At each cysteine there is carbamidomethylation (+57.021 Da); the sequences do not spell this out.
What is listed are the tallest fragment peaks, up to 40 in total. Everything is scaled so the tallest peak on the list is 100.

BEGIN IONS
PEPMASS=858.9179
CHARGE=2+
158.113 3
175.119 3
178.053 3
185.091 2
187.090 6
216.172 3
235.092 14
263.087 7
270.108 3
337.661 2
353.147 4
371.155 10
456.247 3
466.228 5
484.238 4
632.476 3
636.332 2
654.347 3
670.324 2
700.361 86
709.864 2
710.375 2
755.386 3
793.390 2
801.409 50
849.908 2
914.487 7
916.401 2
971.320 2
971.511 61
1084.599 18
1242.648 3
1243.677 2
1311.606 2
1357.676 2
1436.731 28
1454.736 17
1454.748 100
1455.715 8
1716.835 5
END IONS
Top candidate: MMPDGTLGLTPPTTER
Reliability: firm
Modified residues: none
Formula: C72H121N19O25S2
Calculated mass: 1715.8222 Da
Precursor mass error: -0.6 ppm
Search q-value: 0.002
Source protein: Non-POU domain-containing octamer-binding protein (NONO, Q15233)
Residues: 419-434
Order not shown by the fragments: G5-T6, P11-E15
Peaks accounted for: y1 at 175.119 | y6 at 700.361 | y7 at 801.409 | y8 at 914.487 | y9 at 971.511 | y10 at 1084.599 | y12 at 1242.648 | y13 at 1357.676 | y14 at 1454.748 | y15²⁺ at 793.390 | b2 at 263.087 | y14-H2O at 1436.731 | a2 at 235.092 | precursor-H2O²⁺ at 849.908 | int. PDG at 270.108 | int. PDGT at 371.155 | int. PDGTL at 484.238

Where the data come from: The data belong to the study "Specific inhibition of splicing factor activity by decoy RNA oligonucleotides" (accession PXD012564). The sample under study is from Homo sapiens. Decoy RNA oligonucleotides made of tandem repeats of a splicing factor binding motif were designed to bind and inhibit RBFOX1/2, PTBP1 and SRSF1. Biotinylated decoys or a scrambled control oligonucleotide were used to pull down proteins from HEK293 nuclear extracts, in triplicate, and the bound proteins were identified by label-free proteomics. Experimental condition: strain: HEK293; material: nuclear extract; extract: biotinylated RNA oligonucleotide pull-down. The proteins had been digested by trypsin. The instrument in this experiment was Q Exactive. These are deconvoluted peaks, so an ion of higher charge, the precursor included, can appear at its 1+ m/z.